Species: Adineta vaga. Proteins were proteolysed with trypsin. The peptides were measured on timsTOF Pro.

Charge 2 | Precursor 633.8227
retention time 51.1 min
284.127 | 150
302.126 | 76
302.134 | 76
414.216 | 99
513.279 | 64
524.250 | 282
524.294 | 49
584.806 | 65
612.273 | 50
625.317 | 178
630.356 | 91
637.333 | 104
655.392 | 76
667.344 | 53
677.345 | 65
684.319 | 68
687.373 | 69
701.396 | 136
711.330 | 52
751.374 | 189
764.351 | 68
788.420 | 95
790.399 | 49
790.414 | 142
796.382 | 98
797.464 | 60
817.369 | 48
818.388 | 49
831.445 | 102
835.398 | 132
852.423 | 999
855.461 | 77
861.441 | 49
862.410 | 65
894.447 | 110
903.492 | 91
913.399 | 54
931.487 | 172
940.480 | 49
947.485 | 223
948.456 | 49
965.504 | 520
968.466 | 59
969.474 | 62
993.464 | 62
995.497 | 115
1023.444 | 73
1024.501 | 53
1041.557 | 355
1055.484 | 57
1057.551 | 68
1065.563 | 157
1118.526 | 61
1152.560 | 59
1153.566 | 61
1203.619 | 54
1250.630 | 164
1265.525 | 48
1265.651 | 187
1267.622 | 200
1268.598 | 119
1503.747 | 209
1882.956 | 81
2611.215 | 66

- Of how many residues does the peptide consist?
  A total of 11 residues.

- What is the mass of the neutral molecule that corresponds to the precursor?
  1265.631 Da, calculated as (m/z − 1.00728) × 2.

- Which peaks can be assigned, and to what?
  524.250 is y4, 637.333 is y5, 751.374 is y6, 852.423 is y7, 965.504 is y8, 302.134 is b3, 835.398 is y7-NH3, 947.485 is y8-H2O, 284.127 is b3-H2O, 625.317 is prec-NH3^2

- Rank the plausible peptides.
  DSVLTNLGYER, probability 99%

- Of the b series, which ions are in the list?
  b3.

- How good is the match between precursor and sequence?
  Taking 633.8199 as the calculated m/z, the error equals +4.5 ppm.